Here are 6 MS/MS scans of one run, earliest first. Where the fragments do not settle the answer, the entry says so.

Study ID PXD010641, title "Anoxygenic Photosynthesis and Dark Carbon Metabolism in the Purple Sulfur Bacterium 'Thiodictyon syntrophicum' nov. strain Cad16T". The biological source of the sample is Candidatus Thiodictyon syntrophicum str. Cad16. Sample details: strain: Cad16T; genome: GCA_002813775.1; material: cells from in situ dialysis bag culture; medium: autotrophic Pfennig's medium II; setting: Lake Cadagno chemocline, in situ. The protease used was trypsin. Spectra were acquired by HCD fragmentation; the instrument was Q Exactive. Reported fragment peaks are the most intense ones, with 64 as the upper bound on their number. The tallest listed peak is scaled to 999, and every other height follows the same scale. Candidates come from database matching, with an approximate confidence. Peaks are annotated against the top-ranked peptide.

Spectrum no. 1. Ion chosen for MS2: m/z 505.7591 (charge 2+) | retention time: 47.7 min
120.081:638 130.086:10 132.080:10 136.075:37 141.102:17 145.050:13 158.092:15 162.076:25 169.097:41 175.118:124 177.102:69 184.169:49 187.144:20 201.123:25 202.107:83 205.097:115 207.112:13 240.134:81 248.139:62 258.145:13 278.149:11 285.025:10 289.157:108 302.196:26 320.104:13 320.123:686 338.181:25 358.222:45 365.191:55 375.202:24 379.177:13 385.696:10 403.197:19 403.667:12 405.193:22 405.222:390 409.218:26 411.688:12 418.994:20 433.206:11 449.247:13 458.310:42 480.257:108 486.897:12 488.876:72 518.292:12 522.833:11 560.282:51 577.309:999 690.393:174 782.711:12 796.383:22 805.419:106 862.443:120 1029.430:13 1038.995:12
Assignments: 120.081: imm F, 136.075: imm Y, 141.102: PA-CO internal, 158.092: y1-NH3, 169.097: PA internal, 175.118: y1, 177.102: a2, 205.097: b2, 240.134: PAA internal, 289.157: y5++, 320.123: b3, 338.181: y2, 403.197: PAAY internal, 409.218: y3, 433.206: b4, 480.257: y4, 560.282: y5-NH3, 577.309: y5, 690.393: y6, 805.419: y7, 862.443: y8
Best hit: FGDLPAAYR at M+1
Confidence: high

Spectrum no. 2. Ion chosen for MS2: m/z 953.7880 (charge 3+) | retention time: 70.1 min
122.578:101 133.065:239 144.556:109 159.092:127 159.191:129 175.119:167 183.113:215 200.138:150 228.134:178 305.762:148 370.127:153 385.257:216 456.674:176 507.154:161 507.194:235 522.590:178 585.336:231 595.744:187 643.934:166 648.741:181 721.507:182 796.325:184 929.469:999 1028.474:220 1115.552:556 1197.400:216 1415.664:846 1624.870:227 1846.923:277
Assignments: 159.092: imm W, 175.119: y1, 200.138: a2, 228.134: b2, 385.257: y3, 585.336: y5, 929.469: y8, 1115.552: y9, 1415.664: y12
Best hit: QVVYTGTHDNNTIGGWWSEQAEPIR at M+1
Confidence: medium
Also possible: QVVYTGTHDNN[+0.9840]TIGGWWSEQAEPIR (very low); QVVYTGTHDN[+0.9840]NTIGGWWSEQAEPIR (very low)
Deamidation and a 13C precursor both add about 1 Da.

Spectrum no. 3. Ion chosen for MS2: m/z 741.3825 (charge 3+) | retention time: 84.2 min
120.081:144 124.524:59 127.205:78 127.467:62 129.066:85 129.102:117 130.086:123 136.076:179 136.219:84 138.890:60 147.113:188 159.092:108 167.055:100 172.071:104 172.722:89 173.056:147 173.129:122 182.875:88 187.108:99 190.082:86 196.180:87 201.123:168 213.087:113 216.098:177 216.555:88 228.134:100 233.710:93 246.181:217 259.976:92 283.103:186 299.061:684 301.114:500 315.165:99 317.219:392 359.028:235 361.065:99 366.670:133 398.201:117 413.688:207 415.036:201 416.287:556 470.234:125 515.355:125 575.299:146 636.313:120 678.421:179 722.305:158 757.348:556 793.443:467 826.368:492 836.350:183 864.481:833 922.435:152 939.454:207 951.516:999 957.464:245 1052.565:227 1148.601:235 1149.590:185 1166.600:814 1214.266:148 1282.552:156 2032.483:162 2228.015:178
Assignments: 129.102: y1-H2O, 130.086: y1-NH3, 136.076: imm Y, 147.113: y1, 173.056: b2, 173.129: IS-CO internal, 201.123: IS internal, 216.098: TN internal, 228.134: NI internal, 246.181: y2, 283.103: b3-H2O, 301.114: b3, 315.165: NIS internal, 317.219: y3, 416.287: y4, 515.355: y5, 678.421: y6, 757.348: b7, 793.443: y7, 826.368: b8-H2O, 864.481: y8, 939.454: b9-H2O, 951.516: y9, 957.464: b9, 1052.565: y10, 1148.601: y11-H2O, 1149.590: y11-NH3, 1166.600: y11
Best hit: N[+0.9840]GQQTNISLVNTSADYVVAVK
Confidence: high

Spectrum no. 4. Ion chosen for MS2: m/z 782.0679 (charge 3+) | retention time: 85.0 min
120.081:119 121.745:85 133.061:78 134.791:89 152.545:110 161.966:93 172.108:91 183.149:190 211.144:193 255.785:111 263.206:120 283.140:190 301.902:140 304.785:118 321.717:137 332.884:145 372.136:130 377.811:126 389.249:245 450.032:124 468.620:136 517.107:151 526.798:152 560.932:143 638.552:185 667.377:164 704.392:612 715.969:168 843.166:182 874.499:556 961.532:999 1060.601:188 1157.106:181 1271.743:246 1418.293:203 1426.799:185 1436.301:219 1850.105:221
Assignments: 283.140: PGQ internal, 389.249: y3, 704.392: y6, 874.499: y8, 961.532: y9, 1060.601: y10
Best hit: VSEGEMASPGQPLVSGISLDTLR at M+1
Confidence: low

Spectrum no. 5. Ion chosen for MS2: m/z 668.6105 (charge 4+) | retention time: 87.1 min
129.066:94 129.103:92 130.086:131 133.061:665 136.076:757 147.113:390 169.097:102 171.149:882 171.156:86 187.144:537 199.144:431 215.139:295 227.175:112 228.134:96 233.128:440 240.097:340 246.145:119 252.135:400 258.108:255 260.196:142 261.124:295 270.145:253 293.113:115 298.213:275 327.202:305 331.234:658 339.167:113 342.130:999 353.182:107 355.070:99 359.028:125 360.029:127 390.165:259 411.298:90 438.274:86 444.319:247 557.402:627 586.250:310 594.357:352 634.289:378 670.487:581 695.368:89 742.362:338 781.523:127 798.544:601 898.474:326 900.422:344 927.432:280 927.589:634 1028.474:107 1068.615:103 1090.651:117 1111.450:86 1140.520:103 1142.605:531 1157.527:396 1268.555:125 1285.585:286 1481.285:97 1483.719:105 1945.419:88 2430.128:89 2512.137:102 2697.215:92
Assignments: 129.103: y1-H2O, 130.086: y1-NH3, 136.076: imm Y, 147.113: y1, 171.149: a2, 199.144: b2, 227.175: LL internal, 228.134: VQ internal, 233.128: PY-CO internal, 240.097: QE-H2O internal, 258.108: QE internal, 260.196: y2, 261.124: PY internal, 293.113: YE internal, 298.213: LIA internal, 327.202: b3, 331.234: y3, 342.130: PED internal, 390.165: PYE internal, 411.298: LLIA internal, 444.319: y4, 557.402: y5, 586.250: PFPED internal, 594.357: y10++, 670.487: y6, 781.523: y7-NH3, 798.544: y7, 898.474: b8, 927.589: y8, 1090.651: y9, 1142.605: b10, 1483.719: b13
Best hit: VVQEQTGRPFPEDPYEQLLIAIK at M+1
Confidence: high

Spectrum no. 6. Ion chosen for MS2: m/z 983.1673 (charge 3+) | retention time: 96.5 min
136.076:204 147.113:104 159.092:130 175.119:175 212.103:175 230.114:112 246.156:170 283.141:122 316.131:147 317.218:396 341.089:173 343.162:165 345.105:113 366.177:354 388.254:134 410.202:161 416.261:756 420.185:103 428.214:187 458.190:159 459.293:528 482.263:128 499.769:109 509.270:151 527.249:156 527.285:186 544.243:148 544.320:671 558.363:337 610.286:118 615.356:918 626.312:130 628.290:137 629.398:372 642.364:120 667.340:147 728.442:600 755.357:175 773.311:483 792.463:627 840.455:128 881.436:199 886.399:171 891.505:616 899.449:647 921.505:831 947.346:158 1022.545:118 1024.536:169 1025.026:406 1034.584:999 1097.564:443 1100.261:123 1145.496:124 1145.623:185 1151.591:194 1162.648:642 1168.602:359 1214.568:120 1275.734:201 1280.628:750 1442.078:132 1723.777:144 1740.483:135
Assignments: 136.076: imm Y, 147.113: y1, 316.131: PSM internal, 317.218: y3, 343.162: LDN internal, 345.105: DND internal, 388.254: y4, 410.202: b4-H2O, 428.214: b4, 458.190: LDND internal, 459.293: y5, 509.270: b5-H2O, 527.285: b5, 544.243: PSMLD internal, 558.363: y6, 629.398: y7, 667.340: b7-H2O, 792.463: y8, 881.436: b9-H2O, 899.449: b9, 921.505: y9, 1034.584: y10, 1145.623: y11-NH3, 1162.648: y11, 1214.568: b12, 1275.734: y12
Best hit: EGLQVGTDVPSMLDNDLQLEYAVAAGLK at M+1
Confidence: high